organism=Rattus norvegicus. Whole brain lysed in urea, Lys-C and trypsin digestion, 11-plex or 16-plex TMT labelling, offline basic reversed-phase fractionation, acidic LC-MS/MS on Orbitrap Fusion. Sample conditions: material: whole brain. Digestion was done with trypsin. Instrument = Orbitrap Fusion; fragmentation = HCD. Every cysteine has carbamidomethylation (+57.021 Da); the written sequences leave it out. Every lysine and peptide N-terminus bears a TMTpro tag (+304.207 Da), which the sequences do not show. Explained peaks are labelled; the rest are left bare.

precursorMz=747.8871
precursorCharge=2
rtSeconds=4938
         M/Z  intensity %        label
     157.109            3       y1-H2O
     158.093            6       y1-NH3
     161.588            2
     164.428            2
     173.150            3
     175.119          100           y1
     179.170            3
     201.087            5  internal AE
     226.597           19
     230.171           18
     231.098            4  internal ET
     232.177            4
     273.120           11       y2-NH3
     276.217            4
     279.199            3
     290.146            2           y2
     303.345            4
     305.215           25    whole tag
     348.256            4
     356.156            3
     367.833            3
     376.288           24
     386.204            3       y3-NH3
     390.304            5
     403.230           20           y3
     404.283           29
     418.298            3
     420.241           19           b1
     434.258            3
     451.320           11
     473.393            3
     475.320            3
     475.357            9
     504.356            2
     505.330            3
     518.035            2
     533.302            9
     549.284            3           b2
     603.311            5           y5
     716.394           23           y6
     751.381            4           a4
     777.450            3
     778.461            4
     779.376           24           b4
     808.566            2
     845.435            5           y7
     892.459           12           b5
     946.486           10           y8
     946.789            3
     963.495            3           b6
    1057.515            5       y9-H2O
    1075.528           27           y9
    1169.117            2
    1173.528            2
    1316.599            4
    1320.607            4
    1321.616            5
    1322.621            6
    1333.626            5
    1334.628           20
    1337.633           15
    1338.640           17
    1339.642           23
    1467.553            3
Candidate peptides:
- DETELAELDR (high, 99%)
Modified residues: only the fixed ones | Molecular formula: C56[13C]7H104N14[15N]2O25 | Calculated mass: 1493.7534 Da | Matched intensity: 52% | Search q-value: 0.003 | Observed mass: 1493.760 Da | Order not fixed by the main ion series: none